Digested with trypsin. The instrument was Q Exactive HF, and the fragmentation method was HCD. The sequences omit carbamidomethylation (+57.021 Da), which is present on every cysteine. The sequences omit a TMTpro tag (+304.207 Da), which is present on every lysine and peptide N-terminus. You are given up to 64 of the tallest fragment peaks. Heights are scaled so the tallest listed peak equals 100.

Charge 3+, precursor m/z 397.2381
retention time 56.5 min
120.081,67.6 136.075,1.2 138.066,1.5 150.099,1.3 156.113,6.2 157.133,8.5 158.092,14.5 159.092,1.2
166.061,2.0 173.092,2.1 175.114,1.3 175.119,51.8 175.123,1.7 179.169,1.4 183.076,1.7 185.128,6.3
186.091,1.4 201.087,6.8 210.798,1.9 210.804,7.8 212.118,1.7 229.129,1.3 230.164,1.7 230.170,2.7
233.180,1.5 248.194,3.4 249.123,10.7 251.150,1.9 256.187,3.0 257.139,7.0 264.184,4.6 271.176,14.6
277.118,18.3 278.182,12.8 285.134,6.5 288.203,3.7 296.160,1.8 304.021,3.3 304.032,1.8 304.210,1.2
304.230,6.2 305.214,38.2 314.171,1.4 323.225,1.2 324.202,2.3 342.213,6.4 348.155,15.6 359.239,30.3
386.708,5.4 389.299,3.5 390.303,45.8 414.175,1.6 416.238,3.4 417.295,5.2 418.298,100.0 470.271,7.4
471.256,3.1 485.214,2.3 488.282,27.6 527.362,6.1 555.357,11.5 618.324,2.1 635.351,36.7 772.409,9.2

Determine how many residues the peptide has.
Its length is 7 residues.

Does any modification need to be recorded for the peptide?
Negative.

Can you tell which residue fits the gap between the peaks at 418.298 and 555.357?
The gap comes to 137.059. The residue that fits is histidine (H), residue mass 137.059.

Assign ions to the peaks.
y1 175.119; y2 288.203; y3 359.239; y4 488.282; y5 635.351; y6 772.409; y6^2+ 386.708; b1 418.298; b2 555.357; b2^2+ 278.182; b4^2+ 416.238; y1-17 158.092; y2-17 271.176; y3-17 342.213; y4-18 470.271; y4-17 471.256; y5-17 618.324; a1 390.303; a2 527.362; AL-28 internal 157.133; EA-28 internal 173.092; EA-18 internal 183.076; AL internal 185.128; EA internal 201.087; FE-28 internal 249.123; HF-28 internal 257.139; FE internal 277.118; HF internal 285.134; EAL-18 internal 296.160; EAL internal 314.171; FEA internal 348.155; HFE internal 414.175; HFEA internal 485.214; imm. F 120.081; tag ion 305.214

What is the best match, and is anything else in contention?
LHFEALR 0.99

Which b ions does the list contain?
b1, b2 and b4.